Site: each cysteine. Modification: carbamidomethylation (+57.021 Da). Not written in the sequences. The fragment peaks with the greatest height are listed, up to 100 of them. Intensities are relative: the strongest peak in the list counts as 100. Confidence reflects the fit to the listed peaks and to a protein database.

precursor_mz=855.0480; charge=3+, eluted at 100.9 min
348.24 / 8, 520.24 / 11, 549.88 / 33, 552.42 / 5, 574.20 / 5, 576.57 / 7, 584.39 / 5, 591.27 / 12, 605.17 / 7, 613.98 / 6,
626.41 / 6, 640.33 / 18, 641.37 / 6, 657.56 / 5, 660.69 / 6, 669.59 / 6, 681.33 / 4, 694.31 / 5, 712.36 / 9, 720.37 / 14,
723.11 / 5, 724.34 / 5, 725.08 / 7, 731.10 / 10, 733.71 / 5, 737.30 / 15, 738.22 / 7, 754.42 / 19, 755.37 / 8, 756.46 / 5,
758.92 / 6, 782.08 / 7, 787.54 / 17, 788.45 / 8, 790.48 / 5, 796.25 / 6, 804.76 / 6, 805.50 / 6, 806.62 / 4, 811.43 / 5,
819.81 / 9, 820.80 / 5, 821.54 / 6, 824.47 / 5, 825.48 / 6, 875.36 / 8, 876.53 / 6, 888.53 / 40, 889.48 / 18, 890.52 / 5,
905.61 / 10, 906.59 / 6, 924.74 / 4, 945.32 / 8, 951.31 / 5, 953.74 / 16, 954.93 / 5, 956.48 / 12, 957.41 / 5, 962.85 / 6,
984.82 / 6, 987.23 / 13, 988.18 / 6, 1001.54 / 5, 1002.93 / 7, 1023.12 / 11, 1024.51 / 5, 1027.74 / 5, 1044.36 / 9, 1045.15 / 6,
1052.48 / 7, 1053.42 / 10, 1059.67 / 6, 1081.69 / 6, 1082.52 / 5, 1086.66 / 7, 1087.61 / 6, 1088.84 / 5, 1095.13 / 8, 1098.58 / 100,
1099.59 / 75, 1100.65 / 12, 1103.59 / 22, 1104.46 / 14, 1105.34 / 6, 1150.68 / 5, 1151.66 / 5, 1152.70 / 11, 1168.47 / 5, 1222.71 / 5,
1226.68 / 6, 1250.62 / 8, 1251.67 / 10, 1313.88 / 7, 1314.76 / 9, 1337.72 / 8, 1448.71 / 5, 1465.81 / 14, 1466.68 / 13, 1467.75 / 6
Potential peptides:
#1 NNQYAYSDFFSQPITFYESNK (90%)
Error: -4.6 ppm
Matched intensity: 59%
Bond coverage: 14 of 20
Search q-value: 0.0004
Ions assigned: 348.24 [y3], 520.24 [b4], 549.88 [y9²⁺], 591.27 [b5], 613.98 [y10²⁺], 640.33 [y5], 641.37 [y5 isotope], 657.56 [y11²⁺], 731.10 [y12²⁺], 737.30 [b6-NH3], 738.22 [b6-NH3 isotope], 754.42 [b6], 755.37 [b6 isotope], 787.54 [y6], 788.45 [y6 isotope], 888.53 [y7], 889.48 [y7 isotope], 905.61 [y15²⁺], 953.74 [b16-H2O²⁺], 956.48 [b8], 957.41 [b8 isotope], 987.23 [y16²⁺], 1001.54 [y8], 1044.36 [b17²⁺], 1095.13 [y18-H2O²⁺], 1098.58 [y9], 1099.59 [y9 isotope], 1103.59 [b9], 1104.46 [b9 isotope], 1226.68 [y10], 1250.62 [b10], 1313.88 [y11], 1337.72 [b11], 1465.81 [b12], 1466.68 [b12 isotope]

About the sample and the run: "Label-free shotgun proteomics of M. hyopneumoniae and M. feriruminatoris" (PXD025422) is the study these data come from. The study covers Mesomycoplasma hyopneumoniae 232 and Mycoplasma feriruminatoris. Recorded for this sample: strain: 232; material: cells; medium: Hayflick medium without glucose with 0.5% sodium pyruvate; time: 48 h growth. Protein cleavage by trypsin. How were the spectra acquired? On LTQ Orbitrap Velos, using CID. Low-resolution MS/MS; allow 0.5 m/z on fragment masses.